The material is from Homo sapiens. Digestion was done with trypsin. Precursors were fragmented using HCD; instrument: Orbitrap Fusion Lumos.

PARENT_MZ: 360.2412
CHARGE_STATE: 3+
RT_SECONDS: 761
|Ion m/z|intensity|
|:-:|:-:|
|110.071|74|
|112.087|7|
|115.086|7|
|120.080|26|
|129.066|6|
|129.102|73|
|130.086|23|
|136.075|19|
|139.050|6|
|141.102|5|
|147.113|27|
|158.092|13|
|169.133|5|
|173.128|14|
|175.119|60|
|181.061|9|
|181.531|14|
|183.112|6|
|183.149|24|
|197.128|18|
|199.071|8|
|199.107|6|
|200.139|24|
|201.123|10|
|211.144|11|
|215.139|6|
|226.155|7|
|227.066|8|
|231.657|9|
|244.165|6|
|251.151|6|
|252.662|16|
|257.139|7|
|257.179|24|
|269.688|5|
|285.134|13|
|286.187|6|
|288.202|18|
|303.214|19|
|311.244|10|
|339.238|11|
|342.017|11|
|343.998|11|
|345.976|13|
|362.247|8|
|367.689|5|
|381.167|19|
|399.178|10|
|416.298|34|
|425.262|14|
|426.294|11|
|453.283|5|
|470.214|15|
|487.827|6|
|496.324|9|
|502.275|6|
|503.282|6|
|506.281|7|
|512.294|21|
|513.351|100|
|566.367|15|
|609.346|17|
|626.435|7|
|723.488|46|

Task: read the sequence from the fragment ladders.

For the precursor at m/z 360.2412 in charge state 3+, the neutral mass is 1077.702 Da.

The y-ion series, read from the C-terminus, with a start of 19.018 (water plus a proton):
y1 175.119: +156.101 = R
y2 303.214: +128.095 = K
y3 416.298: +113.084 = L/I
y4 513.351: +97.053 = P
y5 626.435: +113.084 = L/I
y6 723.488: +97.053 = P
From the last y ion up to MH+: 355.22 = a gap, left open

b series (read from the N-terminus; start 1.007, a proton):
b? 453.283: +452.276 = a gap, left open
b? 566.367: +113.084 = L/I

Sequence with mass gaps: (355.22 Da)PLPLKR. Mass does not tell L from I, so L stands for either.

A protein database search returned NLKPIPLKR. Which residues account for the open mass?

Gap 355.22 -> NLK (355.222)
Total: 1077.702 Da calculated, 1077.702 Da from the precursor.

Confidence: secure, 99%
Peak annotations: y1 at 175.119 | y2 at 303.214 | y3 at 416.298 | y4 at 513.351 | y4++ at 257.179 | y5 at 626.435 | y6 at 723.488 | y6++ at 362.247 | y7++ at 426.294 | b4 at 453.283 | b5 at 566.367 | y1-NH3 at 158.092 | y2-NH3 at 286.187 | y4-NH3 at 496.324 | a2 at 200.139 | int LKP at 339.238 | immonium R-NH3 at 112.087